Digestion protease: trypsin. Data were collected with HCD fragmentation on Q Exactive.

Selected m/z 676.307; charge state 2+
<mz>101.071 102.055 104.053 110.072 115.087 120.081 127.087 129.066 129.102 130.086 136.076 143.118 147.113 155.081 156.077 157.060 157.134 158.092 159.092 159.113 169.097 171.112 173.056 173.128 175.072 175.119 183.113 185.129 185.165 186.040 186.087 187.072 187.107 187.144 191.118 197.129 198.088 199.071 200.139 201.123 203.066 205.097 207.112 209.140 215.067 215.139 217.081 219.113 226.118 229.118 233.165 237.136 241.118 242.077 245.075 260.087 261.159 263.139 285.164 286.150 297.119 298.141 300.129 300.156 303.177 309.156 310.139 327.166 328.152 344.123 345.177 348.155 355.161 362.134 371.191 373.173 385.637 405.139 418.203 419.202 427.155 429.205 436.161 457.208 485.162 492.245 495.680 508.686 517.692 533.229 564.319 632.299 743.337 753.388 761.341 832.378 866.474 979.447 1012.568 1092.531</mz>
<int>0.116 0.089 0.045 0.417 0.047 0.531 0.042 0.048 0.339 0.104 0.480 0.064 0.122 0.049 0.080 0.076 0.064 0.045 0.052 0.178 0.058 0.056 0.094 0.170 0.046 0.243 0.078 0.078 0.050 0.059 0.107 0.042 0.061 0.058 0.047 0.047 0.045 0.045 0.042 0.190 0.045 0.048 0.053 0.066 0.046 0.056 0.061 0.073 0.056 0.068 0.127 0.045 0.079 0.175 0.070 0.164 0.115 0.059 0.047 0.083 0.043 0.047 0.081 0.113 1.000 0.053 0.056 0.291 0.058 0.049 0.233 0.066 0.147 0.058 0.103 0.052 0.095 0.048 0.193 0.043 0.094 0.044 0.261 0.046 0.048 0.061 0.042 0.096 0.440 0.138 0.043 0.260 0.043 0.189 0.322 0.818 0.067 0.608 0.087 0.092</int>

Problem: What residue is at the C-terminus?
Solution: The residue is arginine (R).

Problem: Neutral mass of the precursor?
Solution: Neutral mass: 1350.599 Da; formula: (m/z − 1.00728) × 2.

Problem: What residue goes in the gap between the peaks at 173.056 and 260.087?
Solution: gap=87.031; residue=serine (S); residue mass=87.032

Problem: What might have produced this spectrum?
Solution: GN(deam)SLFAEVDDQR - 0.99

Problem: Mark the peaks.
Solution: 175.119: y1; 303.177: y2; 418.203: y3; 533.229: y4; 632.299: y5; 761.341: y6; 832.378: y7; 979.447: y8; 1092.531: y9; 173.056: b2; 260.087: b3; 373.173: b4; 158.092: y1-NH3; 286.150: y2-NH3; 743.337: y6-H2O; 242.077: b3-H2O; 355.161: b4-H2O; 345.177: a4; 300.156: int(AEV); 348.155: int(FAE); 101.071: imm. Q; 102.055: imm. E; 120.081: imm. F

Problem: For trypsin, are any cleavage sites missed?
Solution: No missed cleavages.

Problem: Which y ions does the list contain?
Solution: y1, y2, y3, y4, y5, y6, y7, y8 and y9.

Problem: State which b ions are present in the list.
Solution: b2, b3 and b4.

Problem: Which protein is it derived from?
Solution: IP13307p (CG15415, Q4V527), residues 242 to 253 (shared; other genes: 1).